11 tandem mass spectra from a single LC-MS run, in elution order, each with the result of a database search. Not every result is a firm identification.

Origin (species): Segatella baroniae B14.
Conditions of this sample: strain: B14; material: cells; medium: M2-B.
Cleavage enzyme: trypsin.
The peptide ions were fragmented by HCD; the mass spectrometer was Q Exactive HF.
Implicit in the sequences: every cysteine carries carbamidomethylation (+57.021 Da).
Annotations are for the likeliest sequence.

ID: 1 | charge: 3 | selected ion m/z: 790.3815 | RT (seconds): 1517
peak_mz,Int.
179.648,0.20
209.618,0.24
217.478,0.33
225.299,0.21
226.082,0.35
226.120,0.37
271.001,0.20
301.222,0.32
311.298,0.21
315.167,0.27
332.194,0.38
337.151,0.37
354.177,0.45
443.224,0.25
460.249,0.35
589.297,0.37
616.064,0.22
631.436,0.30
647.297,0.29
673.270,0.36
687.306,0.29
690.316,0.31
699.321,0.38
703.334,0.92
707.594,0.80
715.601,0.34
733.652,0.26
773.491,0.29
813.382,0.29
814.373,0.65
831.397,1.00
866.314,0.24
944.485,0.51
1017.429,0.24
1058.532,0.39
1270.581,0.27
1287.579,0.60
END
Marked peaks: 332.194 (y3 +QGK), 460.249 (y4 +Q), 589.297 (y5 +E), 703.334 (y6 +N), 831.397 (y7 +Q), 944.485 (y8 +L), 1058.532 (y9 +N), 1287.579 (y11 +ND), 315.167 (y3-NH3), 443.224 (y4-NH3), 813.382 (y7-H2O), 814.373 (y7-NH3), 1270.581 (y11-NH3), 699.321 (y12-H2O^2), 226.082 (b2-NH3), 354.177 (b3-NH3), 226.120 (b4-NH3^2), 647.297 (b11-NH3^2)
Top candidate: QNKPQQQTQNDNLQNEQQGK via the M+1 peak [85%]
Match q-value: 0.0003 | Taxon: Segatella baroniae

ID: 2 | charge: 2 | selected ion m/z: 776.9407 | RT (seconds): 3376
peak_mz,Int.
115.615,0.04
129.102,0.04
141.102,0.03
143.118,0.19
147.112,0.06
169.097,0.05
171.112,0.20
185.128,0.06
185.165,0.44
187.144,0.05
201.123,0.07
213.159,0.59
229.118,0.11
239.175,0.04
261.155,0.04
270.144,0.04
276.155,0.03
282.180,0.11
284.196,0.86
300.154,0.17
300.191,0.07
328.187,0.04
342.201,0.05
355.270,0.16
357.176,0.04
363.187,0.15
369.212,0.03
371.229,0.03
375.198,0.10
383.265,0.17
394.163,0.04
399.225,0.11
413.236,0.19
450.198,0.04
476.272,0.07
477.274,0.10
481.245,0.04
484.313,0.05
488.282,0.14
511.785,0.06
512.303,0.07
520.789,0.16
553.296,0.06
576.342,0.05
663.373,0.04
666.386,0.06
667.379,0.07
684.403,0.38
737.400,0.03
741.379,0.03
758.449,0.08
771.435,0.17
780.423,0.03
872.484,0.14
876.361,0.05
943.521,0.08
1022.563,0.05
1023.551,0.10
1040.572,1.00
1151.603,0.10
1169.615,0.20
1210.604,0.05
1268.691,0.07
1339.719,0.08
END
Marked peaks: 147.112 (y1 +K), 261.155 (y3 +GG), 375.198 (y4 +N), 488.282 (y5 +L), 684.403 (y7 +PV), 771.435 (y8 +S), 872.484 (y9 +T), 943.521 (y10 +A), 1040.572 (y11 +P), 520.789 (y11^2), 1169.615 (y12 +E), 1268.691 (y13 +V), 1339.719 (y14 +A), 213.159 (b2 +VI), 284.196 (b3 +A), 383.265 (b4 +V), 512.303 (b5 +E), 129.102 (y1-H2O), 667.379 (y7-NH3), 1022.563 (y11-H2O), 1023.551 (y11-NH3), 511.785 (y11-H2O^2), 1151.603 (y12-H2O), 185.165 (a2), 355.270 (a4), 484.313 (a5), 141.102 (int(PA-CO)), 143.118 (int(AV-CO)), 169.097 (int(PA)), 171.112 (int(AV)), 185.128 (int(IA)), 201.123 (int(VE-CO)), 229.118 (int(VE)), 270.144 (int(PAT)), 300.154 (int(AVE)), 357.176 (int(PATS)), 413.236 (int(IAVE)), 553.296 (int(PATSPV))
Top candidate: VIAVEPATSPVLNGGK via the M+1 peak [99%]
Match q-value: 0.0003 | Taxon: Segatella baroniae

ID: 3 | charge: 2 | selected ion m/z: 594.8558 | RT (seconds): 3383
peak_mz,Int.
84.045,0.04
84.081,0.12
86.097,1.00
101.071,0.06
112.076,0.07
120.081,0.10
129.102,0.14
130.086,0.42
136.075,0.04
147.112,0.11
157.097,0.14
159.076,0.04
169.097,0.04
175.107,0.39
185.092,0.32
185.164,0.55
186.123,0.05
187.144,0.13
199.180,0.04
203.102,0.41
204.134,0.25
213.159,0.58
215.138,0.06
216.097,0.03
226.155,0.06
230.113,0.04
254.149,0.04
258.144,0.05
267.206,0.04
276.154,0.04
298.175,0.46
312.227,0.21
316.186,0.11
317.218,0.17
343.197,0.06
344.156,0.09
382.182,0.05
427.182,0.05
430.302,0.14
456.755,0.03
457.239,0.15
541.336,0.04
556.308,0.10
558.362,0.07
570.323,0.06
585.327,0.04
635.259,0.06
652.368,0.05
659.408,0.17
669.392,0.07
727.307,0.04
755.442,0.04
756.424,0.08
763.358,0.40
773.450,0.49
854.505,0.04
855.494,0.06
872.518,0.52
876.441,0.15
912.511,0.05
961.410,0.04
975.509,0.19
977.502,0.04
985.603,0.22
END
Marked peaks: 147.112 (y1 +K), 204.134 (y2 +G), 317.218 (y3 +L), 430.302 (y4 +L), 558.362 (y5 +Q), 659.408 (y6 +T), 773.450 (y7 +N), 872.518 (y8 +V), 985.603 (y9 +I), 203.102 (b2 +TT), 316.186 (b3 +I), 129.102 (y1-H2O), 130.086 (y1-NH3), 186.123 (y2-H2O), 541.336 (y5-NH3), 755.442 (y7-H2O), 756.424 (y7-NH3), 854.505 (y8-H2O), 855.494 (y8-NH3), 185.092 (b2-H2O), 298.175 (b3-H2O), 175.107 (a2), 185.164 (int(IV-CO)), 187.144 (int(TI-CO)), 213.159 (int(IV)), 215.138 (int(TI)), 216.097 (int(NT)), 230.113 (int(TQ)), 343.197 (int(TQL)), 344.156 (int(NTQ)), 457.239 (int(NTQL)), 84.045 (imm(Q-NH3)), 84.081 (imm(K-NH3)), 86.097 (imm(L/I)), 101.071 (imm(Q))
Top candidate: TTIVNTQLLGK via the M+1 peak [99%]
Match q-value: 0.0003 | Taxon: Segatella baroniae

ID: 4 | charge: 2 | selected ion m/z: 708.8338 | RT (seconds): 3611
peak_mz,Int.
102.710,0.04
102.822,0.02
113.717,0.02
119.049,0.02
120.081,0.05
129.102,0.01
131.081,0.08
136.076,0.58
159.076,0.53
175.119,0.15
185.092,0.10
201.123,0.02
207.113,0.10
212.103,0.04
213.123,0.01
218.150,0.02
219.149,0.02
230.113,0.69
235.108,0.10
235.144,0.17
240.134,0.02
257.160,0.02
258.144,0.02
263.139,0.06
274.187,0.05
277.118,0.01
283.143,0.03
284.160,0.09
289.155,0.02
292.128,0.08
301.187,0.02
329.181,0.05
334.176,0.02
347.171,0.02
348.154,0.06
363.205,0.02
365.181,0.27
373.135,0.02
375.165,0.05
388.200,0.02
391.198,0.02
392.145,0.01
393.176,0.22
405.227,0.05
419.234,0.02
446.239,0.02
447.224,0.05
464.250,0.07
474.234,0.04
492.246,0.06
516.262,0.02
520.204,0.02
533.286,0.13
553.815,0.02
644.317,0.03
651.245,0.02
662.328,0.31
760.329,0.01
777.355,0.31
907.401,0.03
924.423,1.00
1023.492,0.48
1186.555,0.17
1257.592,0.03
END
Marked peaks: 175.119 (y1 +R), 274.187 (y2 +V), 405.227 (y3 +M), 533.286 (y4 +Q), 662.328 (y5 +E), 777.355 (y6 +D), 924.423 (y7 +F), 1023.492 (y8 +V), 1186.555 (y9 +Y), 1257.592 (y10 +A), 159.076 (b2 +TG), 230.113 (b3 +A), 393.176 (b4 +Y), 492.246 (b5 +V), 257.160 (y2-NH3), 388.200 (y3-NH3), 516.262 (y4-NH3), 644.317 (y5-H2O), 760.329 (y6-NH3), 907.401 (y7-NH3), 212.103 (b3-H2O), 375.165 (b4-H2O), 474.234 (b5-H2O), 131.081 (a2), 365.181 (a4), 464.250 (a5), 207.113 (int(AY-CO)), 235.108 (int(AY)), 235.144 (int(YV-CO)), 263.139 (int(YV)), 292.128 (int(GAY)), 334.176 (int(AYV)), 373.135 (int(DEQ)), 391.198 (int(GAYV)), 392.145 (int(FDE)), 520.204 (int(FDEQ)), 120.081 (imm(F)), 136.076 (imm(Y))
Top candidate: TGAYVFDEQMVR via the M+1 peak [99%]
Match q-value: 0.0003 | Taxon: Segatella baroniae

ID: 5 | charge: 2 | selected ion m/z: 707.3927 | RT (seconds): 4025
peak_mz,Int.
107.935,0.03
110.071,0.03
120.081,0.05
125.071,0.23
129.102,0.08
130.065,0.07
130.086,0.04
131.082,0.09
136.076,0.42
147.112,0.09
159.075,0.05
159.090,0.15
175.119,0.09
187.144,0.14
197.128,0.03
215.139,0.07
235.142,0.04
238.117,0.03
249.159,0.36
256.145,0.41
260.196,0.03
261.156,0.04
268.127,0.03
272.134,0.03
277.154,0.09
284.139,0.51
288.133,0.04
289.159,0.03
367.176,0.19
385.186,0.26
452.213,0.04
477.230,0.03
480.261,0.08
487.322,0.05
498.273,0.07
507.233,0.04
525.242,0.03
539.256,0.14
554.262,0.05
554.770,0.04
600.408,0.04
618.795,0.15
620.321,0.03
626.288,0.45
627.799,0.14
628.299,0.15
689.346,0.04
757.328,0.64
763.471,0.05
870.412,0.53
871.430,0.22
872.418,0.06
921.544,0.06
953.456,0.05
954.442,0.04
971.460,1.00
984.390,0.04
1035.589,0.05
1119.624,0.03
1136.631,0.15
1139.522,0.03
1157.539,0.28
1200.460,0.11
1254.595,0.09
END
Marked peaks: 147.112 (y1 +K), 260.196 (y2 +I), 487.322 (y4 +NI), 600.408 (y5 +L), 763.471 (y6 +Y), 921.544 (y8 +GT), 1035.589 (y9 +N), 1136.631 (y10 +T), 277.154 (b2 +YI), 129.102 (y1-H2O), 130.086 (y1-NH3), 249.159 (a2), 136.076 (imm(Y))
Top candidate: YITNGTYLNIIK via the M+1 peak [95%]
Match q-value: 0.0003 | Taxon: Segatella baroniae

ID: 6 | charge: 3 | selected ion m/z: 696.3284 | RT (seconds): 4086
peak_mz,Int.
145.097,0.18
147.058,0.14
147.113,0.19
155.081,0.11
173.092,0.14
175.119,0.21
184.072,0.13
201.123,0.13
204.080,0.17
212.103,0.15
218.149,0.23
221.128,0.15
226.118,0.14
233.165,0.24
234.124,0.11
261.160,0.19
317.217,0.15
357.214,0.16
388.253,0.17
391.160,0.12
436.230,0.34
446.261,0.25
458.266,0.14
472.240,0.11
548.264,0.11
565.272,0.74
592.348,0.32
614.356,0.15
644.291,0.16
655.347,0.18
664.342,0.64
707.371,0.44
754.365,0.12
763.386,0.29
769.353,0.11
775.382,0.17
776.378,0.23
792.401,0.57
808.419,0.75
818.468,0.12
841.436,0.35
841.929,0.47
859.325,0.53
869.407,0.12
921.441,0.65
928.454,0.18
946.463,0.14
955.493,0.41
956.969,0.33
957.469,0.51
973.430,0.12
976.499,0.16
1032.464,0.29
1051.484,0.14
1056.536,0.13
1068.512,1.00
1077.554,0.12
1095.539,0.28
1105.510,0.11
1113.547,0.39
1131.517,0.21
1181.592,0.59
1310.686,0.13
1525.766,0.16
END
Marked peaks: 147.113 (y1 +K), 218.149 (y2 +A), 317.217 (y3 +V), 388.253 (y4 +A), 592.348 (y6 +GF), 707.371 (y7 +D), 808.419 (y8 +T), 955.493 (y9 +F), 1056.536 (y10 +T), 1113.547 (y11 +G), 357.214 (b3 +KLD), 472.240 (b4 +N[Deamidated]), 644.291 (b6 +GD), 201.123 (y2-NH3), 1095.539 (y11-H2O), 391.160 (int(DGFA))
Top candidate: KLDN[Deamidated]GDGCLGTFTDGFAVAK [95%]
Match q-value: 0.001 | Taxon: Segatella baroniae

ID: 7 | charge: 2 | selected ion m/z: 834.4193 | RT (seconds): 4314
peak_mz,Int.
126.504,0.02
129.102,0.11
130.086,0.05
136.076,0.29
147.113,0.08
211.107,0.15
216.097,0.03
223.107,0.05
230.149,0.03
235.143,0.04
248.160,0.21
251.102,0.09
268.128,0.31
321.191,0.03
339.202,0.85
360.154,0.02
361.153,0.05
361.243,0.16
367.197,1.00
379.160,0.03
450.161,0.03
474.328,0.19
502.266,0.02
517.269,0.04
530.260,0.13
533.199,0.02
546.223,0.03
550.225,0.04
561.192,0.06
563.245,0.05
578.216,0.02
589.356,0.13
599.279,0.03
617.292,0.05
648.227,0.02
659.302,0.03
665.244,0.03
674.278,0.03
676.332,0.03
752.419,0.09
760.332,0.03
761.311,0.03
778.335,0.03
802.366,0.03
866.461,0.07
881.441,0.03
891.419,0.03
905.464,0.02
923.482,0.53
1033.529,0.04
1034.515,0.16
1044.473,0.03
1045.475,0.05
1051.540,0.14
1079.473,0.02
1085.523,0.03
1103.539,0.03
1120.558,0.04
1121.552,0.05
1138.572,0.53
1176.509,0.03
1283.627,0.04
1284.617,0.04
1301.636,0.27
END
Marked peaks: 147.113 (y1 +K), 248.160 (y2 +T), 361.243 (y3 +L), 474.328 (y4 +L), 589.356 (y5 +D), 752.419 (y6 +Y), 866.461 (y7 +N), 923.482 (y8 +G), 1051.540 (y9 +Q), 1138.572 (y10 +S), 1301.636 (y11 +Y), 211.107 (b2 +IN[Ammonia-loss]), 268.128 (b3 +G), 367.197 (b4 +V), 530.260 (b5 +Y), 617.292 (b6 +S), 802.366 (b8 +QG), 1079.473 (b10 +NY), 129.102 (y1-H2O), 130.086 (y1-NH3), 230.149 (y2-H2O), 905.464 (y8-H2O), 1033.529 (y9-H2O), 1034.515 (y9-NH3), 517.269 (y9-H2O^2), 1120.558 (y10-H2O), 1121.552 (y10-NH3), 1283.627 (y11-H2O), 1284.617 (y11-NH3), 251.102 (b3-NH3), 599.279 (b6-H2O), 339.202 (a4), 502.266 (a5), 216.097 (int(SQ)), 379.160 (int(YSQ)), 450.161 (int(GNYD)), 136.076 (imm(Y))
Top candidate: IN[Ammonia-loss]GVYSQGNYDLLTK [75%]

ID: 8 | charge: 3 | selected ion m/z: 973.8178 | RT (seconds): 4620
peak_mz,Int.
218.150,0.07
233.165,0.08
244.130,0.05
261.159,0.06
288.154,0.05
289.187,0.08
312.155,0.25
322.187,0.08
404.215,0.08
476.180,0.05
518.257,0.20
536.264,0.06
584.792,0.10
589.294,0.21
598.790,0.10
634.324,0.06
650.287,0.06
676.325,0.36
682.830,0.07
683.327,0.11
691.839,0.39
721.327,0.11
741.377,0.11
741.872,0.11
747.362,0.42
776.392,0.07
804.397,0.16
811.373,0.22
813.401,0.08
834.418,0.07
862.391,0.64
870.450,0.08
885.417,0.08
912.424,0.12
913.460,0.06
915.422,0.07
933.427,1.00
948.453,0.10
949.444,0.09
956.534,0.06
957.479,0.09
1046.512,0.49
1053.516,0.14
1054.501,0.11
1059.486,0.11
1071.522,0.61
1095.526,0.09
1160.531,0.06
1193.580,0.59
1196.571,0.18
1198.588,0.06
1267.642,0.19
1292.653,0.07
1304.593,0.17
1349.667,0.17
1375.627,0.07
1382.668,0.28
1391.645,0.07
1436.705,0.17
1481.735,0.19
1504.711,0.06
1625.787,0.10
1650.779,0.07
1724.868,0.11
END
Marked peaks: 218.150 (y2 +AK), 289.187 (y3 +A), 404.215 (y4 +D), 518.257 (y5 +N), 589.294 (y6 +A), 676.325 (y7 +S), 747.362 (y8 +A), 862.391 (y9 +D), 933.427 (y10 +A), 1046.512 (y11 +L), 1193.580 (y12 +F), 1292.653 (y13 +V), 1349.667 (y14 +G), 1436.705 (y15 +S), 288.154 (b3 +SVT), 870.450 (b8), 957.479 (b9 +S), 1071.522 (b10 +N), 536.264 (b10^2), 584.792 (b11^2 +P), 1267.642 (b12 +V), 634.324 (b12^2), 1382.668 (b13 +D), 691.839 (b13^2), 1481.735 (b14 +V), 741.377 (b14^2), 1625.787 (b16 +SG), 813.401 (b16^2), 1724.868 (b17 +V), 915.422 (y10-H2O), 1053.516 (b10-H2O), 1054.501 (b10-NH3), 682.830 (b13-H2O^2), 683.327 (b13-NH3^2), 804.397 (b16-H2O^2), 233.165 (int(FL-CO)), 244.130 (int(VSG)), 261.159 (int(FL)), 312.155 (int(PVD)), 322.187 (int(IAH)), 741.872 (b14^2 iso1)
Top candidate: SVTFNIAHSNPVDVSGVFLADASANDAAK via the M+2 peak [99%]
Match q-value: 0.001 | Taxon: Segatella baroniae

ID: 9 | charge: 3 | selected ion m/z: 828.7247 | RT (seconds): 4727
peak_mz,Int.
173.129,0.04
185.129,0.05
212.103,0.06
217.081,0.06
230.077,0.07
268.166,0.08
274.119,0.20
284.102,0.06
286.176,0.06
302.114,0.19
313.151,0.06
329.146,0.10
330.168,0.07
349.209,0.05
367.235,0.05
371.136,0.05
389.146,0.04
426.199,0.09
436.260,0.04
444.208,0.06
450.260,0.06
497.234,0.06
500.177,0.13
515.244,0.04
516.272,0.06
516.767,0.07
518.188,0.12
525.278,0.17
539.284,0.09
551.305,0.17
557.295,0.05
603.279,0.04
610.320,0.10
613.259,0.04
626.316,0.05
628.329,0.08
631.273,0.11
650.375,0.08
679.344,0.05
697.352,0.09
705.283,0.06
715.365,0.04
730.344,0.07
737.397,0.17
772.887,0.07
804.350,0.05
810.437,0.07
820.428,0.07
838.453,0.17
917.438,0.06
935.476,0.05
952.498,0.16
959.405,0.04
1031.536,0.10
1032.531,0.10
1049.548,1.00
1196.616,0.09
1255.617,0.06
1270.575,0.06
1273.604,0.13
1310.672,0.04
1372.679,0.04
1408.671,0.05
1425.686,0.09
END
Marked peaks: 349.209 (y3 +TTK), 450.260 (y4 +T), 551.305 (y5 +T), 650.375 (y6 +V), 737.397 (y7 +S), 838.453 (y8 +T), 952.498 (y9 +N), 1049.548 (y10 +P), 525.278 (y10^2), 1196.616 (y11 +F), 1310.672 (y12 +N), 1425.686 (y13 +D), 302.114 (b2 +DW), 389.146 (b3 +S), 518.188 (b4 +E), 631.273 (b5 +I), 730.344 (b6 +V), 959.405 (b8 +ND), 935.476 (y9-NH3), 1031.536 (y10-H2O), 1032.531 (y10-NH3), 516.272 (y10-H2O^2), 516.767 (y10-NH3^2), 1408.671 (y13-NH3), 284.102 (b2-H2O), 371.136 (b3-H2O), 500.177 (b4-H2O), 613.259 (b5-H2O), 274.119 (a2), 603.279 (a5), 212.103 (int(PN)), 217.081 (int(SE)), 230.077 (int(ND)), 313.151 (int(PNT)), 329.146 (int(VND)), 330.168 (int(SEI))
Top candidate: DWSEIVNDVDNFPNTSVTTTTK via the M+1 peak [99%]
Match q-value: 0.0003 | Taxon: Segatella baroniae

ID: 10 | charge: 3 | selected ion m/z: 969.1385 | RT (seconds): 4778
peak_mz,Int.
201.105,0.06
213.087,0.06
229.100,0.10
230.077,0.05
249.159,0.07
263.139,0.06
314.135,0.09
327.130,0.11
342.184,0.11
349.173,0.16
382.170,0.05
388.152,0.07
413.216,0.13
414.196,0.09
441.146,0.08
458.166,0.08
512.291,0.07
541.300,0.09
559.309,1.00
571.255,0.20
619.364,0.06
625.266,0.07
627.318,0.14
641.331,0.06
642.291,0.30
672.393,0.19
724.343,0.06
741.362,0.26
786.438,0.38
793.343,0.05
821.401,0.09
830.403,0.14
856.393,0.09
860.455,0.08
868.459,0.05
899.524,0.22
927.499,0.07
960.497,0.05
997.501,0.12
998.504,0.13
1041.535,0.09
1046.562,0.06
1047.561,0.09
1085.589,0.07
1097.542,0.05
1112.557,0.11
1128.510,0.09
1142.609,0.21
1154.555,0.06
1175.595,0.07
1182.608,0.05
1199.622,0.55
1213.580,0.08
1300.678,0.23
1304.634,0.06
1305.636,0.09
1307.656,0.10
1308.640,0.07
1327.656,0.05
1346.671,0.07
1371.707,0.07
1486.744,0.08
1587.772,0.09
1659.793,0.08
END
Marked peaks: 349.173 (y3 +SDK), 559.309 (y5 +PL), 672.393 (y6 +L), 786.438 (y7 +N), 899.524 (y8 +I), 1085.589 (y10 +DA), 1142.609 (y11 +G), 1199.622 (y12 +G), 1300.678 (y13 +T), 1371.707 (y14 +A), 1486.744 (y15 +D), 1587.772 (y16 +T), 230.077 (b2 +ND), 327.130 (b3 +P), 458.166 (b4 +M), 571.255 (b5 +L), 642.291 (b6 +A), 741.362 (b7 +V), 856.393 (b8 +D), 1097.542 (b10 +IQ), 1154.555 (b11 +G), 541.300 (y5-H2O), 1182.608 (y12-NH3), 441.146 (b4-NH3), 625.266 (b6-NH3), 724.343 (b7-NH3), 201.105 (int(PM-CO)), 213.087 (int(DP)), 229.100 (int(PM)), 342.184 (int(PML)), 414.196 (int(DIQG)), 512.291 (int(PMLAV)), 627.318 (int(PMLAVD))
Top candidate: NDPMLAVDIQGYTDATGGDAINLPLSDK via the M+1 peak [99%]
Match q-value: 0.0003 | Taxon: Segatella baroniae

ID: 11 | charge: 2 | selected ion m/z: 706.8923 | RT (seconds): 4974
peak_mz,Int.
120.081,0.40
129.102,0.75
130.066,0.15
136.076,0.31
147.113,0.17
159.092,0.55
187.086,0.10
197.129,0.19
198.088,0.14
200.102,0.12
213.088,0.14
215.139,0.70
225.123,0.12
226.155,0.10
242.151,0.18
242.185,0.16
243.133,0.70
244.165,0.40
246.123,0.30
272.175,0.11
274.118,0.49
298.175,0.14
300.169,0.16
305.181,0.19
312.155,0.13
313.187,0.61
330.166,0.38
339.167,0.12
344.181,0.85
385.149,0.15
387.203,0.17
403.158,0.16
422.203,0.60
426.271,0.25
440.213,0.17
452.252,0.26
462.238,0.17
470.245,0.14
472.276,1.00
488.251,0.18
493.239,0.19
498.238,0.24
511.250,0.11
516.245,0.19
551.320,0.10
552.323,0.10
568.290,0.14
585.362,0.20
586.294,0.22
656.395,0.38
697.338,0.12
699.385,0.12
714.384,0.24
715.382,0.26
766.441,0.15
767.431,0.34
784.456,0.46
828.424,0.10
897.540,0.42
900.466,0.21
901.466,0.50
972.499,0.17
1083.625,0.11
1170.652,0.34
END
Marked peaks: 344.181 (y3 +PS[Formyl]L), 472.276 (y4 +K), 585.362 (y5 +I), 656.395 (y6 +A), 784.456 (y7 +Q), 897.540 (y8 +L), 1083.625 (y9 +W), 1170.652 (y10 +S), 243.133 (b2 +IE), 330.166 (b3 +S), 516.245 (b4 +W), 828.424 (b7 +LQA), 766.441 (y7-H2O), 767.431 (y7-NH3), 225.123 (b2-H2O), 312.155 (b3-H2O), 498.238 (b4-H2O), 215.139 (a2), 488.251 (a4), 200.102 (int(QA)), 213.088 (int(PS[Formyl])), 226.155 (int(KP)), 242.151 (int(LQ)), 242.185 (int(IK)), 246.123 (int(SW-CO)), 272.175 (int(WL-CO)), 274.118 (int(SW)), 300.169 (int(WL)), 313.187 (int(LQA)), 385.149 (int(ESW-H2O)), 387.203 (int(SWL)), 403.158 (int(ESW)), 426.271 (int(LQAI)), 159.092 (imm(W))
Top candidate: IESWLQAIKPS[Formyl]L [85%]
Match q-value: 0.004 | Taxon: Segatella baroniae